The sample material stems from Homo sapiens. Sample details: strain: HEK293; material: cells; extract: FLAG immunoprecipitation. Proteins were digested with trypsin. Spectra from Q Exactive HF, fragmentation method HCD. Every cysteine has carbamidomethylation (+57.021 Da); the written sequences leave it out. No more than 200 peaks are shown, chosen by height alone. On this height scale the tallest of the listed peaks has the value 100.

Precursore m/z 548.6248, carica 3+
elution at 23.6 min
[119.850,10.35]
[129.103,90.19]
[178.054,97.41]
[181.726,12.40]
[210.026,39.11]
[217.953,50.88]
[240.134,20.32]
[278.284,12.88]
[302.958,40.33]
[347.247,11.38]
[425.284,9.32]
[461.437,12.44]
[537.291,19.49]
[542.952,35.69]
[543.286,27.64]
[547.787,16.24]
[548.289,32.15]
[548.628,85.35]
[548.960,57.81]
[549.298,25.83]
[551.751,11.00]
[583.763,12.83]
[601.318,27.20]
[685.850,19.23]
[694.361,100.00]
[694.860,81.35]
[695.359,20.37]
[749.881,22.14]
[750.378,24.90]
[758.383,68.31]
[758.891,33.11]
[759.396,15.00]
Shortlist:
#1 KQWQEVEKEQRR | probable, 90%
PTMs: none
Mass error: -0.8 ppm
Intensity explained: 60%
Backbone bonds with an ion: 4 of 11
From protein: Calmodulin-regulated spectrin-associated protein 3 (CAMSAP3, Q9P1Y5)
Organism: Homo sapiens
Order not shown by the fragments: E5-R12
Matched peaks:
mz,ion
240.134,b2-17
537.291,y8^2
542.952,precursor-17^3
543.286,precursor-17^3 isotope
548.628,precursor^3
548.960,precursor^3 isotope
549.298,precursor^3 2nd isotope
601.318,y9^2
685.850,y10-17^2
694.361,y10^2
694.860,y10^2 isotope
695.359,y10^2 2nd isotope
749.881,y11-17^2
750.378,y11-17^2 isotope
758.383,y11^2
758.891,y11^2 isotope
759.396,y11^2 2nd isotope